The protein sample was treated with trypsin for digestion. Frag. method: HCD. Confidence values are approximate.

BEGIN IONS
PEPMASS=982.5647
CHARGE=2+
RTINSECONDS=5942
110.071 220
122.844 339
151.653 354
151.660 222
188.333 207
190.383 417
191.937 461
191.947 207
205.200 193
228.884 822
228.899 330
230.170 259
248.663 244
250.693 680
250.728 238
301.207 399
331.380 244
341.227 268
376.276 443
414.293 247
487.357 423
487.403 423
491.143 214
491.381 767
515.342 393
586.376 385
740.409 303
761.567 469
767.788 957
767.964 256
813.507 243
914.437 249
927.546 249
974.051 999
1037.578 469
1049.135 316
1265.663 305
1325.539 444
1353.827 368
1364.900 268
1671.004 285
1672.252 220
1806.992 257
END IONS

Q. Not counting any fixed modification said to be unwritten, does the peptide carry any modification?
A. Yes, as follows: a TMT 6/10/11-plex tag on the N-terminus and a TMT 6/10/11-plex tag on K14.

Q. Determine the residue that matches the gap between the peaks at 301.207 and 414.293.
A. The step is 113.086; leucine or isoleucine (L/I) has residue mass 113.084 and matches it.

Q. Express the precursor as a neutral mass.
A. 1963.115 Da, obtained as 2 × (m/z − 1.00728).

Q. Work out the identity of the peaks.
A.
230.170,tag ion
301.207,b(1)+
376.276,y(1)+
414.293,b(2)+
515.342,b(3)+
586.376,b(4)+
740.409,y(4)+
813.507,b(6)+
927.546,b(7)+
974.051,precursor-NH3++
1037.578,y(7)+
1265.663,y(9)+

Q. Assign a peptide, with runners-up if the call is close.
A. (+229.16)-ALTAINNPTVNSYK(+229.16) 99%

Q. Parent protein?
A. Glutamine synthetase (glnA, Q9RDW7), residues 286 to 299.

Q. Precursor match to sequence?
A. Using the theoretical m/z of 982.5645, one obtains an error of +0.2 ppm.

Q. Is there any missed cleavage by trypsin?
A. No site was missed.